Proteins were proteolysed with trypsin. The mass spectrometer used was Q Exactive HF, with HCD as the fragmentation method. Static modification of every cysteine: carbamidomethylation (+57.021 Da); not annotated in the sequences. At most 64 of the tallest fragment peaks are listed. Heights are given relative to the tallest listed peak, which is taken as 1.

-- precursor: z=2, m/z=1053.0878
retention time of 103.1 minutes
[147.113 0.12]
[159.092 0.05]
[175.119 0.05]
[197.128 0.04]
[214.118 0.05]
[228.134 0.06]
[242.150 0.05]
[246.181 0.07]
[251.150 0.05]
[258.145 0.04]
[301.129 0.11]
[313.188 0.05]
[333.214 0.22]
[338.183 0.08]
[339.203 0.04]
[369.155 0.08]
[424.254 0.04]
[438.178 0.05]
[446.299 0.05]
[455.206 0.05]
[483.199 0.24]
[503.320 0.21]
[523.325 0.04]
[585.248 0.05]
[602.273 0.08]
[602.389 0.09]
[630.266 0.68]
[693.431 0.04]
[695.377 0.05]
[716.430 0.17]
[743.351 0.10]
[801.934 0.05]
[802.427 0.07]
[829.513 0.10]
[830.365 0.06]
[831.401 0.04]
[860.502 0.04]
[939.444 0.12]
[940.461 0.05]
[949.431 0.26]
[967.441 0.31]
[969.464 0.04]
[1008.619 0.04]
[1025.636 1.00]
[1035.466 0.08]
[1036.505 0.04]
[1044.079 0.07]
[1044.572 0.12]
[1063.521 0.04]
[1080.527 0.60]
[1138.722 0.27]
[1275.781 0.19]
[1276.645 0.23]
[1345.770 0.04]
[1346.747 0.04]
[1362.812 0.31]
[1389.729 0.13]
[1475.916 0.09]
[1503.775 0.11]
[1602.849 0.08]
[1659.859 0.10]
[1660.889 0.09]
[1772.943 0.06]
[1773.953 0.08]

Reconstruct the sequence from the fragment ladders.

Charge 2+ and m/z 1053.0878 put the neutral mass of the precursor at 2104.161 Da.

y ladder, starting at 19.018 for water plus a proton, read from the C-terminus:
y1 147.113: +128.095 = K
y2 246.181: +99.068 = V
y3 333.214: +87.033 = S
y4 446.299: +113.085 = L/I
y5 503.320: +57.021 = G
y6 602.389: +99.069 = V
y7 716.430: +114.041 = N
y8 829.513: +113.083 = L/I
y10 1025.636: +196.123 = a mass that would fit P + V
y11 1138.722: +113.086 = L/I
y12 1275.781: +137.059 = H
y13 1362.812: +87.031 = S
Going from the last y ion to the whole peptide (MH+): 742.36 = an unassigned stretch

Stepping through the b ions from the N-terminus, beginning from a proton (1.007):
b ion 369.155: +368.148 = an unassigned stretch
b ion 483.199: +114.044 = N
b ion 630.266: +147.067 = F
b ion 743.351: +113.085 = L/I
b ion 967.441: +224.090 = a mass that would fit H + S
b ion 1080.527: +113.086 = L/I
b ion 1276.645: +196.118 = a mass that would fit P + V
b ion 1389.729: +113.084 = L/I
b ion 1503.775: +114.046 = N
b ion 1602.849: +99.074 = V
b ion 1659.859: +57.010 = G
b ion 1772.943: +113.084 = L/I
From the end of the b ladder to the whole peptide (MH+, less water): 314.21 = an unassigned stretch

What the steps support is (368.148 Da)NFLSHL(196.118 Da)LNVGLSVK; they leave the rest open. Read L as L or I.

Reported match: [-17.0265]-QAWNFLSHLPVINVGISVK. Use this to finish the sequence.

Gap 368.148 -> [-17.0265]-QAW (368.148)
Gap 196.118 -> PV (196.121)
Whole peptide: calculated 2104.147 Da, measured 2104.161.

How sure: very high
Peak labels:
- y_1, 147.113
- immonium W, 159.092
- internal-PV, 197.128
- internal-NV, 214.118
- internal-IN, 228.134
- y_2, 246.181
- internal-HL, 251.150
- internal-GIS, 258.145
- internal-WN, 301.129
- y_3, 333.214
- internal-LSH, 338.183
- b_3, 369.155
- internal-PVIN, 424.254
- y_4, 446.299
- a_4, 455.206
- b_4, 483.199
- y_5, 503.320
- internal-PVINV, 523.325
- a_5, 602.273
- y_6, 602.389
- b_5, 630.266
- b_12²⁺, 695.377
- y_7, 716.430
- b_6, 743.351
- b_14²⁺, 801.934
- y_8, 829.513
- y_16-NH3²⁺, 860.502
- a_8, 939.444
- b_8-H2O, 949.431
- b_8, 967.441
- y_10-NH3, 1008.619
- y_10, 1025.636
- parent-H2O²⁺, 1044.079
- parent-NH3²⁺, 1044.572
- b_9, 1080.527
- y_11, 1138.722
- y_12, 1275.781
- b_11, 1276.645
- y_13, 1362.812
- b_12, 1389.729
- b_13, 1503.775
- b_14, 1602.849
- b_15, 1659.859
- b_16, 1772.943
- b_16 M+1, 1773.953